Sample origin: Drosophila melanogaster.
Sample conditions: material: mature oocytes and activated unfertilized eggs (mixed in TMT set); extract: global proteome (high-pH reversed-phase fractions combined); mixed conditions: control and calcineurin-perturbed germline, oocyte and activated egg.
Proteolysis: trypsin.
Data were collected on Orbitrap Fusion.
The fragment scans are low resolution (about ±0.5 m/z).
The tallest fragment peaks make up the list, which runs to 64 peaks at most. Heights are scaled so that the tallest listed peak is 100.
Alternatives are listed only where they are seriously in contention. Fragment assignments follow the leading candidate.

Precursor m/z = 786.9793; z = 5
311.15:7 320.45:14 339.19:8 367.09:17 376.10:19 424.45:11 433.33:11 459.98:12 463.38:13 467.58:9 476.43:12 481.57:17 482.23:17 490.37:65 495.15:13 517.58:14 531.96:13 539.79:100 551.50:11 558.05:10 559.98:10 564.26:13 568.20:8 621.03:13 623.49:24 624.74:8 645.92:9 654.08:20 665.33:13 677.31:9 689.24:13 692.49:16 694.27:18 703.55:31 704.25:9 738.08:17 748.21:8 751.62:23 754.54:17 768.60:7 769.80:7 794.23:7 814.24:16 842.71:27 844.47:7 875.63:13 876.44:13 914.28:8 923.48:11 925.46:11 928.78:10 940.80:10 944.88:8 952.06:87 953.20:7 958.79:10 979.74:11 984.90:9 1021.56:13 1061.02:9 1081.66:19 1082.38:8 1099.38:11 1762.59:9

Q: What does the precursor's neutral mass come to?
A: By the relation M = (m/z − 1.00728) × 5, M is 3929.860 Da.

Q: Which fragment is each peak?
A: y2 +SK(tmt) (463.38) | y3 +T (564.26) | y4 +Q (692.49) | y6 +HV (928.78) | y7++ +W (558.05) | y9++ +NT (665.33) | y12++ +NDE (844.47) | y17++ (1099.38) | y26+++ (952.06) | y29+++ +NNV (1061.02) | b1 +(tmt)-H (367.09) | b3 +QQ (623.49) | b4 +Q (751.62) | b5++ +N (433.33) | b6++ +N (490.37) | b7++ +V (539.79) | b11++ (703.55) | y16-H2O++ (1021.56) | a1 (339.19) | y1 or b4++ (376.10) | b10++ or b18+++ (654.08) | b6 or b18++ (979.74)

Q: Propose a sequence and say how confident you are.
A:
  (tmt)-HQQQNNVGGNVSGGAGHSNGNNDENTWHVQTSK(tmt): 0.99

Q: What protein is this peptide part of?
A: Eukaryotic translation initiation factor 4G1, isoform B (eIF4G1, A8DZ29), residues 1331 to 1363.

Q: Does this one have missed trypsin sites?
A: The peptide contains none.

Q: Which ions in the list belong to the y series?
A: y2, y3, y4, y6, y7, y9, y12, y17, y26 and y29.